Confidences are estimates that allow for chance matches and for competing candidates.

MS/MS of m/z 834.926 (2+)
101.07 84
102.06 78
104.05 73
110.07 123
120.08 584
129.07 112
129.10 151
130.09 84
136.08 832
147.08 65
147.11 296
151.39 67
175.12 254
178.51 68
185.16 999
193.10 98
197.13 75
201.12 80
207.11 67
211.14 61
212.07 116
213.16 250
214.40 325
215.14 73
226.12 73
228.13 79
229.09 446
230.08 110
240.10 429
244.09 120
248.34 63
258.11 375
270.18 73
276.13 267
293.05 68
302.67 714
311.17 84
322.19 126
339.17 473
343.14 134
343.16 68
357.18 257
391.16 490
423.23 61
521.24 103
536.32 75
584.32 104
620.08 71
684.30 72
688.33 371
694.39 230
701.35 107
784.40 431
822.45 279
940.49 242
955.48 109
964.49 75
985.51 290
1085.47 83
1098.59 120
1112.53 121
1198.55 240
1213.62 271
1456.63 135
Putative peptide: NNNLDLYQGTITFR
Est. probability: 0.99
Other candidates: none close
PTMs: none
Formula: C73H113N21O24
Intensity explained: 30%
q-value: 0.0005
Order taken from the database: G9-T10
Identified fragments:
175.12	y1+ +R
322.19	y2+ +F
423.23	y3+ +T
536.32	y4+ +I
694.39	y6+ +GT
822.45	y7+ +Q
985.51	y8+ +Y
1098.59	y9+ +L
1213.62	y10+ +D
229.09	b2+ +NN
343.14	b3+ +N
212.07	b2-NH3+
343.16	NLD internal
101.07	Q immonium
120.08	F immonium
136.08	Y immonium

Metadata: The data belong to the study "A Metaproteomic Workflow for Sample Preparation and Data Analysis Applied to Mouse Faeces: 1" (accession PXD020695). Recorded for this sample: organism: mouse gut metagenome; material: faeces. Digestion enzyme: trypsin. The mass spectrometer used was Q Exactive HF, with HCD as the fragmentation method.